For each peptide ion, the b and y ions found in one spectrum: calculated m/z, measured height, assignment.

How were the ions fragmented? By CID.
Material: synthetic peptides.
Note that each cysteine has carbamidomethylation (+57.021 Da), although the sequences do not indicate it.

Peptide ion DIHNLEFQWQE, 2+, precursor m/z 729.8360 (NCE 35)
276.119 110 y2
366.177 30 b3
462.198 360 y3
480.220 40 b4
499.241 20 b8++
590.257 280 y4
592.280 380 b9++
593.304 200 b5
615.781 20 y9++
656.309 999 b10++
672.323 20 y10++
722.347 60 b6
737.325 200 y5
866.368 80 y6
869.415 430 b7
979.452 30 y7
997.474 909 b8
1093.495 20 y8
1183.553 420 b9
1230.554 10 y9
1311.612 40 b10

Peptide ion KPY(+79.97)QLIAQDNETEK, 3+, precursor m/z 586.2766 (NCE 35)
226.155 20 b2
253.626 10 y4++
276.155 30 y2
299.125 50 b4++
310.648 30 y5++
355.667 190 b5++
368.161 30 y6++
377.203 90 y3
412.209 779 b6++
432.191 480 y7++
447.728 729 b7++
467.709 999 y8++
469.185 70 b3
506.246 110 y4
511.757 549 b8++
524.251 170 y9++
569.271 529 b9++
580.793 90 y10++
597.243 100 b4
620.289 260 y5
626.292 50 b10++
644.823 30 y11++
690.813 180 b11++
710.327 829 b5
735.316 699 y6
741.337 120 b12++
766.337 80 y12++
805.859 260 b13++
814.864 120 y13++
823.411 889 b6
863.374 639 y7
894.448 270 b7
934.411 769 y8
1022.507 20 b8
1047.495 30 y9

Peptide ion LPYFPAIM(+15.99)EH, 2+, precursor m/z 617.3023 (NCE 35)
211.144 50 b2
285.119 20 y2
357.168 140 y6++
374.207 140 b3
430.702 30 y7++
432.155 30 y3
512.234 20 y8++
521.276 320 b4
545.239 50 y4
560.760 909 y9++
618.329 20 b5
689.366 10 b6
713.329 999 y6
802.450 30 b7
860.397 270 y7
949.485 30 b8
1023.460 240 y8
1078.528 50 b9
1120.513 20 y9

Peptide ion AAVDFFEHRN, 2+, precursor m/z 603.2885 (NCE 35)
242.150 90 b3
289.162 130 y2
351.670 30 y5++
357.177 150 b4
425.204 310 y6++
426.221 470 y3
459.211 110 b8++
482.717 619 y7++
504.245 180 b5
532.251 999 y8++
537.262 769 b9++
555.263 480 y4
567.770 190 y9++
651.314 60 b6
702.332 759 y5
780.356 70 b7
849.400 509 y6
917.415 210 b8
964.427 490 y7
1063.496 70 y8
1073.516 60 b9

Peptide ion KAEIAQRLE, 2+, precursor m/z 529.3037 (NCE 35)
200.139 120 b2
261.145 40 y2
329.182 100 b3
399.235 220 b7++
417.246 170 y3
429.738 10 y7++
442.266 500 b4
455.777 470 b8++
465.256 180 y8++
513.303 150 b5
545.304 300 y4
616.341 939 y5
641.362 50 b6
729.425 549 y6
797.463 70 b7
858.468 699 y7
910.547 40 b8
929.505 999 y8

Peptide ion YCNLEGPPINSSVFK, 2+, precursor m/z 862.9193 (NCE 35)
324.101 87 b2
438.144 87 b3
523.287 87 y10++
551.228 130 b4
587.809 87 y11++
680.271 217 b5
681.357 174 y6
737.292 130 b6
834.345 87 b7
931.398 43 b8
988.546 608 y9
1044.482 87 b9
1045.568 999 y10
1158.525 43 b10
1174.610 434 y11
1287.694 43 y12
1401.737 87 y13
1431.657 43 b13

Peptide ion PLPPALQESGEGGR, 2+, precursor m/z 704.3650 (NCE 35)
562.258 10 y6
589.371 10 b6
599.297 999 y12++
655.839 10 y13++
691.301 20 y7
819.359 20 y8
1100.533 20 y11
1197.586 50 y12

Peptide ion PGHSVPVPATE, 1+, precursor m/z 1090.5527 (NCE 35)
379.172 20 b4
417.198 519 y4
478.241 340 b5
516.266 70 y5
575.294 40 b6
613.319 899 y6
674.362 909 b7
712.388 270 y7
771.415 110 b8
799.420 130 y8
842.452 370 b9
936.479 519 y9
943.500 999 b10
993.500 60 y10

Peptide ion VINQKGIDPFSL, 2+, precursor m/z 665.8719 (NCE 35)
213.160 42 b2
219.134 53 y2
327.203 32 b3
366.202 126 y3
377.235 32 b7++
434.748 11 b8++
438.745 42 y8++
455.261 95 b4
463.255 652 y4
483.274 32 b9++
556.809 200 b10++
559.796 221 y10++
578.282 536 y5
583.356 200 b5
600.325 379 b11++
616.338 126 y11++
640.378 105 b6
691.366 32 y6
748.388 273 y7
753.462 599 b7
868.489 999 b8
876.483 168 y8
965.541 32 b9
1004.541 53 y9
1112.610 210 b10
1118.584 347 y10

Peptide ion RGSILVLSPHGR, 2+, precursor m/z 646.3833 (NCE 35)
214.130 20 b2
232.140 80 y2
301.162 70 b3
313.703 30 b6++
369.199 110 y3
370.245 50 b7++
383.222 40 y7++
413.761 80 b8++
414.246 150 b4
439.764 40 y8++
462.287 90 b9++
466.252 430 y4
496.306 40 y9++
527.330 270 b5
530.817 719 b10++
539.822 140 y10++
553.284 440 y5
559.327 440 b11++
568.333 270 y11++
626.398 480 b6
666.368 390 y6
739.482 559 b7
765.437 400 y7
826.515 999 b8
878.521 320 y8
923.567 110 b9
991.605 130 y9
1060.626 220 b10
1078.637 240 y10
1117.648 490 b11
1135.658 859 y11

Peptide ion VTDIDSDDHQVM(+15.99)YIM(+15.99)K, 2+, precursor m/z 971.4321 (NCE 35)
294.148 285 y2
407.232 143 y3
544.261 143 b5
570.296 428 y4
686.788 143 b12++
699.805 143 y11++
717.331 428 y5
746.320 143 b7
757.319 285 y12++
768.320 285 b13++
813.861 714 y13++
816.399 428 y6
861.347 285 b8
871.374 571 y14++
898.379 285 b15++
921.898 285 y15++
944.458 428 y7
998.406 428 b9
1081.517 428 y8
1126.465 571 b10
1196.544 428 y9
1225.533 999 b11
1372.568 428 b12
1398.603 285 y11
1513.630 143 y12
1535.632 285 b13
1648.716 856 b14

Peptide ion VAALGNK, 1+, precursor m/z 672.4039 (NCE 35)
242.150 290 b3
261.156 260 y2
318.177 699 y3
355.234 160 b4
412.255 140 b5
431.261 799 y4
502.298 999 y5
526.298 370 b6
573.336 210 y6

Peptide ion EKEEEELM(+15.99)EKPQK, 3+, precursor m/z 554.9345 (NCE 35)
250.663 70 y4++
258.145 40 b2
275.171 10 y2
315.184 10 y5++
323.140 20 b5++
372.224 160 y3
387.187 40 b3
388.702 100 y6++
444.203 20 b7++
445.244 460 y7++
500.319 170 y4
509.766 270 y8++
516.230 70 b4
517.721 30 b8++
574.287 220 y9++
629.362 180 y5
638.808 270 y10++
645.273 20 b5
646.290 20 b10++
694.816 290 b11++
703.329 999 y11++
758.845 150 b12++
767.377 60 y12++
774.315 30 b6
776.397 110 y6
889.481 20 y7

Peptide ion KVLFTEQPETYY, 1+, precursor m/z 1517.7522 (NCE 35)
488.323 20 b4
589.371 20 b5
672.288 80 y5
718.413 110 b6
800.346 50 y6
846.472 500 b7
929.389 10 y7
943.525 20 b8
1030.436 10 y8
1072.567 150 b9
1173.615 250 b10
1177.505 20 y9
1290.589 40 y10
1336.678 999 b11